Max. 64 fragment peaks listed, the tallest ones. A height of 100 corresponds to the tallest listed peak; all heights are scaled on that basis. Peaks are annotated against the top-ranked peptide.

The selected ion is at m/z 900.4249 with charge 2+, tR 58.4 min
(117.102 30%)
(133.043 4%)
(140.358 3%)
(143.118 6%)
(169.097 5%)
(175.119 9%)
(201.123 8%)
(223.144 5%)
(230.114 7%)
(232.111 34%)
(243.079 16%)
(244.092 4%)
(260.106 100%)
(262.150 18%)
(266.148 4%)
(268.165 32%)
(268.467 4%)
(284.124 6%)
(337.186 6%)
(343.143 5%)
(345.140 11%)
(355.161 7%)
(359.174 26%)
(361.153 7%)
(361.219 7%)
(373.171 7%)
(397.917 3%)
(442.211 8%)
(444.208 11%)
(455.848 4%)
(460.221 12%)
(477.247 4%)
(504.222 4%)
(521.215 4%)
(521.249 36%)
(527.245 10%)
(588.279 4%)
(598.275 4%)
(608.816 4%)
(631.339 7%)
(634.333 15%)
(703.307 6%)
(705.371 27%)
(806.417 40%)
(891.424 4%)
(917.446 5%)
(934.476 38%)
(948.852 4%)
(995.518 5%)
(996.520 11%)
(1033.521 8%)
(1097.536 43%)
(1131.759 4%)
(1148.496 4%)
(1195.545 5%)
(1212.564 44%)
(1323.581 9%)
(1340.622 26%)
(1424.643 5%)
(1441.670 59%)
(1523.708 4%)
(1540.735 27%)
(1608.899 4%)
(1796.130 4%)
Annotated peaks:
  175.119 y1 +R
  262.150 y2 +S
  361.219 y3 +V
  521.249 y4 +C[+57.0215]
  634.333 y5 +L
  705.371 y6 +A
  806.417 y7 +T
  934.476 y8 +Q
  1097.536 y9 +Y
  1212.564 y10 +D
  1340.622 y11 +Q
  1441.670 y12 +T
  1540.735 y13 +V
  260.106 b2 +VC[+57.0215]
  359.174 b3 +V
  460.221 b4 +T
  588.279 b5 +Q
  703.307 b6 +D
  504.222 y4-NH3
  917.446 y8-NH3
  1195.545 y10-NH3
  598.275 y10-NH3++
  1424.643 y12-NH3
  1523.708 y13-NH3
  442.211 b4-H2O
  1148.496 b10-H2O
  232.111 a2
  891.424 parent-H2O++
  201.123 int(VT)
  230.114 int(TQ)
  244.092 int(QD)
  343.143 int(C[+57.0215]VT-H2O)
  345.140 int(TQD)
  361.153 int(C[+57.0215]VT)
  444.208 int(VTQD)
  133.043 immonium C(cam)
Call: VC[+57.0215]VTQDYQTALC[+57.0215]VSR
How sure: confident, 99%
Modifications: carbamidomethylation on C2 and carbamidomethylation on C12
Monoisotopic mass: 1798.8342 Da
Precursor mass error: +0.6 ppm
Observed mass: 1798.835 Da
Stretches of unproven order: V1-C2

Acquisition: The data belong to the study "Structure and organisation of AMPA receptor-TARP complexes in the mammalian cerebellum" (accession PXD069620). Derived from Sus scrofa domesticus. Synaptosomes were solubilised in digitonin or LMNG, with optional anti-GluA2 pre-depletion, then GluA4 complexes were purified by nanobody. Eluates were reduced, alkylated and trypsin-digested, then desalted on stage tips. Nano-LC C18 Q Exactive Plus DDA top15; MaxQuant LFQ/iBAQ. Conditions of this sample: material: cerebellar synaptosome AMPA receptor complexes; treatment: GluA4 nanobody (Nb74) pull-down. Digest: trypsin. Instrument: Q Exactive Plus, HCD.